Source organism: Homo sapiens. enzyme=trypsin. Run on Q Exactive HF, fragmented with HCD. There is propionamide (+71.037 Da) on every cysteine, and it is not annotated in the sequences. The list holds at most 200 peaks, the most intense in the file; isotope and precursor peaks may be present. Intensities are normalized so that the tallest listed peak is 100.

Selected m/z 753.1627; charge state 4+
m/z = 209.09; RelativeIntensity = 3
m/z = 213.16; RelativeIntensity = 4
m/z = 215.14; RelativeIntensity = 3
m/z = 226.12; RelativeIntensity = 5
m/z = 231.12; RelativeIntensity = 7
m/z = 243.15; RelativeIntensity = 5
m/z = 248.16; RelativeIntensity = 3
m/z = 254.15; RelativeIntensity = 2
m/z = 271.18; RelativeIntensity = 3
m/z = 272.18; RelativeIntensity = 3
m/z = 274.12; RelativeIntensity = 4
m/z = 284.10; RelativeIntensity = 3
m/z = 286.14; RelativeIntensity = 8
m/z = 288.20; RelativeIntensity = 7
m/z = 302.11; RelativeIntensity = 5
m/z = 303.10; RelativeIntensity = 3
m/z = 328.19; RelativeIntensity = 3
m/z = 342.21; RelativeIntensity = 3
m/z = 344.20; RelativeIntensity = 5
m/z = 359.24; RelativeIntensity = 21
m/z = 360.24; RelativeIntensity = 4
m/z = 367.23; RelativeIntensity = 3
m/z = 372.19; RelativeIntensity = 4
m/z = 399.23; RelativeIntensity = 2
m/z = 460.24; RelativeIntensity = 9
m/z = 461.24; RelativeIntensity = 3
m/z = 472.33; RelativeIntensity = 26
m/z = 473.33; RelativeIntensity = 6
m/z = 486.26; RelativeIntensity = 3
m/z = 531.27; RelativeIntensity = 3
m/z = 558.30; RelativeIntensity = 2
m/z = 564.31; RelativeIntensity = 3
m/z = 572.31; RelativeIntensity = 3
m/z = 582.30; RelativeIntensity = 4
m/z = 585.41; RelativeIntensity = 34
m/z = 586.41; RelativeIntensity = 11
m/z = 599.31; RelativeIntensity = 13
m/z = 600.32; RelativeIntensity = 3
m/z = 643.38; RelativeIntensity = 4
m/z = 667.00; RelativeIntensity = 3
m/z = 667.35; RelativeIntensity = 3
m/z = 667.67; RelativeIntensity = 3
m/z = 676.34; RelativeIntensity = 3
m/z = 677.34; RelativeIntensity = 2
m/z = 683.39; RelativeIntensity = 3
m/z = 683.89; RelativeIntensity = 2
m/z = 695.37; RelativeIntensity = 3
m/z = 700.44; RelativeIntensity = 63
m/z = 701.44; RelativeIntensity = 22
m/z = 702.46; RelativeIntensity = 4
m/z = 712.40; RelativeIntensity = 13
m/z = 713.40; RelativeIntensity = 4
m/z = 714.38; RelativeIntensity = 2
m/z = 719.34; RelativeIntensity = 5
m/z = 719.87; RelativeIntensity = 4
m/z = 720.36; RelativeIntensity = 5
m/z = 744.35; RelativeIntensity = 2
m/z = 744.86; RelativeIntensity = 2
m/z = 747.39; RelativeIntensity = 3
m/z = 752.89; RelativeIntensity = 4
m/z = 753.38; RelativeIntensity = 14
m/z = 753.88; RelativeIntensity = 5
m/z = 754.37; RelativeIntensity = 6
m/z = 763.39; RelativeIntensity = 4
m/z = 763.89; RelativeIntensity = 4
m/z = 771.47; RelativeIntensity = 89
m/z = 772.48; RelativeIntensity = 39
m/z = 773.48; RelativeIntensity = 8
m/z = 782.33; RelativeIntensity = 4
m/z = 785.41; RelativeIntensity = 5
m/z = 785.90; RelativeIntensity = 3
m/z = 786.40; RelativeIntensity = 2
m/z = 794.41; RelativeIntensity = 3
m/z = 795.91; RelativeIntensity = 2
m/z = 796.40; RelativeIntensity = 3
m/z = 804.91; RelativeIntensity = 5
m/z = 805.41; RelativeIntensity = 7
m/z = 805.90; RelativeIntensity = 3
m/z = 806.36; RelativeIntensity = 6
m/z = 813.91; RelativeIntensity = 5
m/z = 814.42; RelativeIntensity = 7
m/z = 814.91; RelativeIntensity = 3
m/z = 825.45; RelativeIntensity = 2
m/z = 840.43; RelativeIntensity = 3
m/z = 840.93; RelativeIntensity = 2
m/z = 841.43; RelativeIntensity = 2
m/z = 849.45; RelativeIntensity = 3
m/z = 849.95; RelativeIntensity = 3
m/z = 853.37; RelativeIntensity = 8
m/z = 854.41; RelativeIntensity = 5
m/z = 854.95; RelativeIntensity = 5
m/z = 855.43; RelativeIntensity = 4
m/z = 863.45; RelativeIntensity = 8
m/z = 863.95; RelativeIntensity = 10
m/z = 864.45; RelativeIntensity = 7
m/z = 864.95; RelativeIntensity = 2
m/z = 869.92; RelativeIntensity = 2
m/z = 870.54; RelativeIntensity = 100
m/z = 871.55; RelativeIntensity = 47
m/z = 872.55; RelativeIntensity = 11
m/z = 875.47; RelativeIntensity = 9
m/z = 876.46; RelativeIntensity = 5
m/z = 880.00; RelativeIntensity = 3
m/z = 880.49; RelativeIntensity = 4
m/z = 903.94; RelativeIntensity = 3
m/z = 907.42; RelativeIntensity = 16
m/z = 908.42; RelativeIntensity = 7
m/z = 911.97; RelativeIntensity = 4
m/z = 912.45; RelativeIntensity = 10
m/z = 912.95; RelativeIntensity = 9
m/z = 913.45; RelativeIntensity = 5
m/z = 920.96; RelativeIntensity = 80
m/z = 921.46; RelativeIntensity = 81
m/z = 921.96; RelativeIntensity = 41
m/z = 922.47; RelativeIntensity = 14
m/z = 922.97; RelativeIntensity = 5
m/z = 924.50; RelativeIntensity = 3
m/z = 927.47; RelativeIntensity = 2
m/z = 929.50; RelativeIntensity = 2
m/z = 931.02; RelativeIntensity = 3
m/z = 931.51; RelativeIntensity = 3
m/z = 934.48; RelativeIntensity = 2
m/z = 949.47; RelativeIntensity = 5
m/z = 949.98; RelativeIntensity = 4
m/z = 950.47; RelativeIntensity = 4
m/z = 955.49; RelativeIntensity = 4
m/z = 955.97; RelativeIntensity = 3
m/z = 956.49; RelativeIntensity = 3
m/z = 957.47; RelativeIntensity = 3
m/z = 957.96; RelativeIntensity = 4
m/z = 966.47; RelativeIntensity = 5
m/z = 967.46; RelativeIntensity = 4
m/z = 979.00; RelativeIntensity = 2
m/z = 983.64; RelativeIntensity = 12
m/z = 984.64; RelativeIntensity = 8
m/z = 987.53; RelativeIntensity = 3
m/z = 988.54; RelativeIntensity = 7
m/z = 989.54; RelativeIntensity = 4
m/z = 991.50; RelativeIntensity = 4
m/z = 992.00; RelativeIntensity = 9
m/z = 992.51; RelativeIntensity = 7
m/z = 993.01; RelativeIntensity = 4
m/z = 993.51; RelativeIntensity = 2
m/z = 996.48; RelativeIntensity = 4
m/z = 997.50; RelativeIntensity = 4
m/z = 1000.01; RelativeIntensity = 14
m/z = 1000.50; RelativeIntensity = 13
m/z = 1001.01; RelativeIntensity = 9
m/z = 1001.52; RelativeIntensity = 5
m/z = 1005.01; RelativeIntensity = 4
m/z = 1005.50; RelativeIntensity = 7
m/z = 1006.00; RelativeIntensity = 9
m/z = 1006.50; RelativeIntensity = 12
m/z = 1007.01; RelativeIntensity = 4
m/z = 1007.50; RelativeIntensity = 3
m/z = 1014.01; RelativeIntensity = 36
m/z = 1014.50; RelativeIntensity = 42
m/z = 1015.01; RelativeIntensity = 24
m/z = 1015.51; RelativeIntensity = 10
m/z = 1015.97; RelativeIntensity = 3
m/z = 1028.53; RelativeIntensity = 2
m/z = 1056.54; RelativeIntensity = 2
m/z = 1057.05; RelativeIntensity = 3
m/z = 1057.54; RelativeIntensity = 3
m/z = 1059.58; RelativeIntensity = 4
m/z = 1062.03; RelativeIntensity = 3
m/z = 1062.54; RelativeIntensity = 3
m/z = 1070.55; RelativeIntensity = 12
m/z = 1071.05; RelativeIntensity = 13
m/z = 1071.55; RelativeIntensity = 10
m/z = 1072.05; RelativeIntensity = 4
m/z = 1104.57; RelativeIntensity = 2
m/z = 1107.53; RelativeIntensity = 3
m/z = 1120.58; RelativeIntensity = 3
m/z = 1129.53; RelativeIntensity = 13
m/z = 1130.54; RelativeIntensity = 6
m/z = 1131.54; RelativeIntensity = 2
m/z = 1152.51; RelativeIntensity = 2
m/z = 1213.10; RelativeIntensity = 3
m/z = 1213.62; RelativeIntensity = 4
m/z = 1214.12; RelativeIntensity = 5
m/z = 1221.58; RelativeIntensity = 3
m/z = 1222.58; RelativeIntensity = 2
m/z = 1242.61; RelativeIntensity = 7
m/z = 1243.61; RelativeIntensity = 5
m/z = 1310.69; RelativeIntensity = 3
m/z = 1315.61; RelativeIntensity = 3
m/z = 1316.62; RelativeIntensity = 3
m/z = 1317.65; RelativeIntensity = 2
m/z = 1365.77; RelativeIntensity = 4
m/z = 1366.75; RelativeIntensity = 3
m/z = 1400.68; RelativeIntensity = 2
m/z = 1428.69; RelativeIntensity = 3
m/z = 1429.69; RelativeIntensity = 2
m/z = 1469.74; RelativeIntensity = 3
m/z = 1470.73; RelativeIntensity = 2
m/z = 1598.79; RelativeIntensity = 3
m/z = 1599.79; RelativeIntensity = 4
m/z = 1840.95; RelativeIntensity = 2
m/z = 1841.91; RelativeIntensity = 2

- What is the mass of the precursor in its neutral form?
  First m/z − 1.00728, then × 4: 3008.622 Da.

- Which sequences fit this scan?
  * NKENIIYLANHQSTVDWIVADILAIR | 99%

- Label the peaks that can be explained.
  y2 288.20, y3 359.24, y4 472.33, y5 585.41, y6 700.44, y7 771.47, y8 870.54, y9 983.64, b2 243.15, b3 372.19, b5 599.31, b6 712.40, b7 875.47, b8 988.54, b9 1059.58, b11 1310.69, b12²⁺ 719.87, b13²⁺ 763.39, b14²⁺ 813.91, b15²⁺ 863.45, b16²⁺ 920.96, b17²⁺ 1014.01, b17³⁺ 676.34, b18²⁺ 1070.55, b21²⁺ 1213.10, y2-NH3 271.18, y3-NH3 342.21, y12-H2O²⁺ 683.39, y12-NH3²⁺ 683.89, b2-NH3 226.12, b6-NH3 695.37, b8-NH3²⁺ 486.26, b14-H2O²⁺ 804.91, b14-NH3²⁺ 805.41, b15-NH3²⁺ 854.95, b16-H2O²⁺ 911.97, b16-NH3²⁺ 912.45, b17-H2O²⁺ 1005.01, b17-NH3²⁺ 1005.50, b18-NH3²⁺ 1062.03, int. IV 213.16, int. DW-CO 274.12, int. VAD 286.14, int. DW 302.11, int. IVAD 399.23, y3+i 360.24, y4+i 473.33, y5+i 586.41, b5+i 600.32, y6+i 701.44, b6+i 713.40, y7+i 772.48, y7+2i 773.48, b14²⁺+i 814.42, b14²⁺+2i 814.91, b15²⁺+i 863.95, b15²⁺+2i 864.45, b15²⁺+3i 864.95, y8+i 871.55, y8+2i 872.55, b16-NH3²⁺+i 912.95, b16-NH3²⁺+2i 913.45, b16²⁺+i 921.46, b16²⁺+2i 921.96, b16²⁺+3i 922.47, y9+i 984.64, b17-NH3²⁺+i 1006.00, b17-NH3²⁺+2i 1006.50, b17-NH3²⁺+3i 1007.01, b17²⁺+i 1014.50, b17²⁺+2i 1015.01, b17²⁺+3i 1015.51, b18²⁺+i 1071.05, b18²⁺+2i 1071.55, b18²⁺+3i 1072.05

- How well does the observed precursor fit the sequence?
  The m/z calculates to 753.1594, so the error is +4.4 ppm.

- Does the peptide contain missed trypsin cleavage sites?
  1, C-terminal to K2.

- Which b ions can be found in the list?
  b2, b3, b5, b6, b7, b8, b9, b11, b12, b13, b14, b15, b16, b17, b18 and b21.